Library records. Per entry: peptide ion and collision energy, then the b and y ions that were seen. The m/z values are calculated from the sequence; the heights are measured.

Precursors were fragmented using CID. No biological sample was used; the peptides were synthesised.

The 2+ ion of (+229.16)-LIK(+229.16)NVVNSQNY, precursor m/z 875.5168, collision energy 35
343.2543 4 b1
456.3383 4 b2
513.8574 11 b5++
563.3916 17 b6++
620.4131 25 b7++
625.2576 1 y5
663.9291 15 b8++
724.3260 1 y6
727.9584 35 b9++
784.9799 100 b10++
813.5963 7 b3
927.6392 6 b4
1026.7075 12 b5
1125.7760 19 b6
1239.8190 7 b7
1294.6953 5 y9
1326.8510 3 b8
1407.7793 4 y10
1454.9095 1 b9

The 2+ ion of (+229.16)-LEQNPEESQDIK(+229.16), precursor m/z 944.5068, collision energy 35
343.2543 9 b1
376.2757 23 y1
472.2969 22 b2
489.3598 85 y2
587.8113 1 y8++
600.3555 21 b3
604.3867 8 y3
714.3984 59 b4
732.4453 7 y4
811.4511 3 b5
819.4774 29 y5
948.5200 2 y6
1069.5364 27 b7
1077.5625 5 y7
1156.5684 10 b8
1174.6154 61 y8
1284.6270 8 b9
1288.6582 18 y9
1399.6538 100 b10
1416.7168 12 y10
1512.7379 19 b11
1545.7594 12 y11

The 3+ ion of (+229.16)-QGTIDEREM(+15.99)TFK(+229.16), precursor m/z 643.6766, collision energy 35
358.2288 2 b1
376.2757 2 y1
515.2800 2 b7++
523.3442 4 y2
528.7891 6 y6++
593.3104 100 y7++
624.3918 4 y3
629.3820 6 b4
744.4089 80 b5
786.4005 6 y11++
873.4515 4 b6

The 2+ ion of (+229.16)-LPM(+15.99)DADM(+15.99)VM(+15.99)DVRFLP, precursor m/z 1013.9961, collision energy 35
343.2543 19 b1
532.3242 7 y4
627.7965 63 y10++
631.3926 100 y5
702.3694 30 b4
746.4196 4 y6
773.4065 4 b5
794.3462 7 y13++
826.3882 7 b12++
842.8726 7 y14++
888.4334 33 b6
893.4550 4 y7
899.9224 19 b13++
956.4644 63 b14++
992.5234 4 y8
1139.5587 22 y9
1325.6228 33 y11
1396.5996 33 b10
1684.7379 19 y14

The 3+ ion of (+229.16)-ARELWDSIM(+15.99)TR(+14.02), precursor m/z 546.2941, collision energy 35
189.1346 4 y1
229.1579 2 b2++
290.1823 3 y2
293.6791 5 b3++
350.2212 5 b4++
376.6840 2 y6++
437.2177 4 y3
443.2608 6 b5++
457.3084 2 b2
500.7743 100 b6++
586.3510 15 b3
600.8323 10 b8++
637.3338 41 y5
674.3500 15 b9++
699.4351 2 b4
724.8739 6 b10++
752.3607 8 y6
885.5144 1 b5
938.4400 2 y7

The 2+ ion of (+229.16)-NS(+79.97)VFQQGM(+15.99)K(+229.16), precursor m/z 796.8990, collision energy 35
344.2131 14 b1
354.6992 2 y4++
376.2757 22 y1
511.2115 18 b2
523.3112 7 y2
580.3326 19 y3
610.2799 2 b3
625.2961 1 y8++
708.3912 40 y4
757.3483 100 b4
836.4498 23 y5
885.4069 20 b5
983.5182 63 y6
1013.4655 23 b6
1070.4869 5 b7
1082.5865 48 y7
1217.5223 8 b8
1249.5850 4 y8

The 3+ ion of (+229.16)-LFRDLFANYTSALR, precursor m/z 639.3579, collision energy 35
274.1635 1 y5++
288.2030 8 y2
323.7155 16 b3++
343.2543 17 b1
359.2401 9 y3
381.2290 100 b4++
412.7167 2 y7++
437.7710 16 b5++
446.2722 32 y4
448.2352 3 y8++
490.3227 17 b2
511.3052 38 b6++
521.7695 5 y9++
547.3198 95 y5
578.3115 6 y10++
603.8453 90 b8++
646.4238 2 b3
685.3770 43 b9++
710.3832 39 y6
713.8755 15 y12++
735.9008 39 b10++
761.4507 26 b4
779.4168 85 b11++
787.4097 19 y13++
814.9354 90 b12++
824.4261 54 y7
871.4774 60 b13++
874.5348 3 b5
895.4632 47 y8
1021.6032 4 b6
1042.5316 17 y9
1092.6404 3 b7
1155.6157 29 y10
1206.6832 4 b8
1270.6426 5 y11
1369.7466 1 b9
1628.8634 1 b12